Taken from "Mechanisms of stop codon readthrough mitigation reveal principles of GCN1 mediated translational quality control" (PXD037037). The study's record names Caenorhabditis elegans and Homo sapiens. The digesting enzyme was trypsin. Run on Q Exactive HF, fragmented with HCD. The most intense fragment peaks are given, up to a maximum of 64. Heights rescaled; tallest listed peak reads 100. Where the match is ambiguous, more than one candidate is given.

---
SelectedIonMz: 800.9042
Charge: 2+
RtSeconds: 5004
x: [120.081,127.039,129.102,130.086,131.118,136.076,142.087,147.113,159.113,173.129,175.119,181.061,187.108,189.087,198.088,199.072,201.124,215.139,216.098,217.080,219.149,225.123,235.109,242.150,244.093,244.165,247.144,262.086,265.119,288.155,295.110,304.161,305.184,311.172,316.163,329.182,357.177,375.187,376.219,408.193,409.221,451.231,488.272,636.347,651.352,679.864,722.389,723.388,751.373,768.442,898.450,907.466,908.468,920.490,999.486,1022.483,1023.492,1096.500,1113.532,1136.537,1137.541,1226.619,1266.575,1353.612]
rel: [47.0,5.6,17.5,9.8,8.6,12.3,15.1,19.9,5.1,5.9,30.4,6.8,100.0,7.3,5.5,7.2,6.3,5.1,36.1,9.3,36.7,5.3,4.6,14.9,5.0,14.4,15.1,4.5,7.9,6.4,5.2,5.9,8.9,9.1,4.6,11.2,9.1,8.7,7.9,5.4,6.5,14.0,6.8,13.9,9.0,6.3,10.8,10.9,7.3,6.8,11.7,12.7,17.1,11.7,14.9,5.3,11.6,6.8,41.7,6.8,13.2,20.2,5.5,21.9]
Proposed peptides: {"STK[Carboxymethyl]INTFDQVAYR": "75%"}
Ion assignments: 120.081 -> Imm-F; 136.076 -> Imm-Y; 175.119 -> y1+; 189.087 -> b2+; 311.172 -> int INT-H2O; 329.182 -> int INT; 357.177 -> b3-H2O+; 375.187 -> b3+; 409.221 -> y3+; 488.272 -> b4+; 636.347 -> y5+; 751.373 -> y6+; 898.450 -> y7+; 999.486 -> y8+; 1096.500 -> y9-NH3+; 1113.532 -> y9+; 1226.619 -> y10+